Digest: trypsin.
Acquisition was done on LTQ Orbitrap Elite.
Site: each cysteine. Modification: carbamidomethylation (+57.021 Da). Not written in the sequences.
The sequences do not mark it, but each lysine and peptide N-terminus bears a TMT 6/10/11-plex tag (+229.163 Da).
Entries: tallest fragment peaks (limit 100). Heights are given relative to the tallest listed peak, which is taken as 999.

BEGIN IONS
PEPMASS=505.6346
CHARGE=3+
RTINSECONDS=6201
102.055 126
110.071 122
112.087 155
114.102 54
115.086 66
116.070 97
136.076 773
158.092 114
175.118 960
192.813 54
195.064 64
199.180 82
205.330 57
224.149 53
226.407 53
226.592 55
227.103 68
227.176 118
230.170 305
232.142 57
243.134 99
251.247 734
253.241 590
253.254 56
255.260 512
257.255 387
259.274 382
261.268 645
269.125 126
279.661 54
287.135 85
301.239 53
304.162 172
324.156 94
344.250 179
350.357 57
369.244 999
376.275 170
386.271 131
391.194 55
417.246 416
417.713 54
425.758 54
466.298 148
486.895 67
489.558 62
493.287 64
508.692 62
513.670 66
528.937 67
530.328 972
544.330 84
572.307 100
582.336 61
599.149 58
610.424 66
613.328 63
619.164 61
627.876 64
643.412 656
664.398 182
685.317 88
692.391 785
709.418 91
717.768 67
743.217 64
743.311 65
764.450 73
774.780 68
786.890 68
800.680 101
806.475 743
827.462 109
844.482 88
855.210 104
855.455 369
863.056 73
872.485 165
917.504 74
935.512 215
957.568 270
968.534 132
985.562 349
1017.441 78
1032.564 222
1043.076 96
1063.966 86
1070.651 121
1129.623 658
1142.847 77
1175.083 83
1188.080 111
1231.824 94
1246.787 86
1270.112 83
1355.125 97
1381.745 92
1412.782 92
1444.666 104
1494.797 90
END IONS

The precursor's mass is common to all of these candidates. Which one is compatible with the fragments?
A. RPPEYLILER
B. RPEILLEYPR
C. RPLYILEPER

RPPEYLILER, choice A. The matched b and y ions number 14 for A, 4 for B and 5 for C.

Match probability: 0.99
Annotation:
- 102.055: E immonium
- 112.087: R-NH3 immonium
- 136.076: Y immonium
- 158.092: y1-NH3
- 175.118: y1
- 199.180: internal LI-CO
- 227.103: internal PE
- 227.176: internal LI
- 230.170: intact tag
- 243.134: internal LE
- 287.135: y2-NH3
- 304.162: y2
- 324.156: internal PPE
- 386.271: b1
- 417.246: y3
- 466.298: b2-NH3
- 493.287: b6(2+)
- 530.328: y4
- 643.412: y5
- 692.391: b4-NH3
- 709.418: b4
- 806.475: y6
- 844.482: a5
- 855.455: b5-NH3
- 872.485: b5
- 917.504: y7-H2O
- 935.512: y7
- 957.568: a6
- 968.534: b6-NH3
- 985.562: b6
- 1032.564: y8
- 1129.623: y9